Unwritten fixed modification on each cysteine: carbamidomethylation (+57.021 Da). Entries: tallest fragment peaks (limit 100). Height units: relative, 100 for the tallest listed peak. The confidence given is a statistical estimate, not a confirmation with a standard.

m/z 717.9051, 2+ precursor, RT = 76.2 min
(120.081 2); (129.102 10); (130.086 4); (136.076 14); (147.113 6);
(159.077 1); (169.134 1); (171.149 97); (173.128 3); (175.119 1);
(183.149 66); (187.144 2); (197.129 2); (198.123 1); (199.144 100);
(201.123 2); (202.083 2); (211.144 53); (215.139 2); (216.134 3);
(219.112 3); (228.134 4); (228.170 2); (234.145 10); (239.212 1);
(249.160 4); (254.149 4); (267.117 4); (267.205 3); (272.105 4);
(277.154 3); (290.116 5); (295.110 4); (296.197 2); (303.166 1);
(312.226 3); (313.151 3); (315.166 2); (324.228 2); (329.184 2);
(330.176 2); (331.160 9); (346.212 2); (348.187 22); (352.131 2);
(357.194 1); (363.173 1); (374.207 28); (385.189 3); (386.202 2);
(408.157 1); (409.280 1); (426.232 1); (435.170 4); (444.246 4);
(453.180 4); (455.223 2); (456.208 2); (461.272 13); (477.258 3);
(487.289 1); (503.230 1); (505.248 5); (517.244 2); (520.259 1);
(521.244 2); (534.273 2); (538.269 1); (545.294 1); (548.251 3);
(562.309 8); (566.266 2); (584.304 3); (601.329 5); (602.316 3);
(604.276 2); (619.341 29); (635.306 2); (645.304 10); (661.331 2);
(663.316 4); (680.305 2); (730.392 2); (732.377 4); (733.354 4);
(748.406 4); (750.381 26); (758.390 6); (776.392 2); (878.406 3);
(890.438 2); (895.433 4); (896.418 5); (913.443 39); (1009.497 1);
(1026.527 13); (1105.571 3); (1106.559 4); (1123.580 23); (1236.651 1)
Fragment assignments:
mz,ion
147.113,y1
234.145,y2
348.187,y3
461.272,y4
619.341,y6
750.381,y7
913.443,y8
1026.527,y9
1123.580,y10
199.144,b2
312.226,b3
409.280,b4
129.102,y1-H2O
130.086,y1-NH3
216.134,y2-H2O
330.176,y3-H2O
331.160,y3-NH3
444.246,y4-NH3
545.294,y5-NH3
601.329,y6-H2O
602.316,y6-NH3
733.354,y7-NH3
895.433,y8-H2O
896.418,y8-NH3
1009.497,y9-NH3
1105.571,y10-H2O
1106.559,y10-NH3
171.149,a2
159.077,GT internal
183.149,IP-CO internal
187.144,TL-CO internal
197.129,TL-H2O internal
202.083,NS internal
211.144,IP internal
215.139,TL internal
228.134,LN internal
249.160,LY-CO internal
267.117,YM-CO internal
272.105,MGT-H2O internal
277.154,LY internal
290.116,MGT internal
295.110,YM internal
315.166,LNS internal
324.228,IPL internal
329.184,TLN internal
352.131,YMG internal
374.207,PLY internal
386.202,GTLN internal
453.180,YMGT internal
487.289,IPLY internal
505.248,PLYM internal
663.316,PLYMGT internal
136.076,Y immonium
Peptide candidates:
1. VVIPLYMGTLNSK - 0.99
Modifications: none
Mass error: +0.3 ppm
Bond coverage: 10 of 12
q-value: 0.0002
Source protein: Major outer sheath protein (TDE_0405, F7IWF6)
Protein positions: 58-70
Protein's organism: Treponema denticola
Measured neutral mass: 1433.796 Da
Stretches of unproven order: G8-T9

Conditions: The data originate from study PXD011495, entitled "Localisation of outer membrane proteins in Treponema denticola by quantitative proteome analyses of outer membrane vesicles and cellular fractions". Material from Treponema denticola ATCC 35405 was analysed. Experimental condition: strain: ATCC 35405. Peptides were produced with trypsin as the protease. The measurements were made on Q Exactive.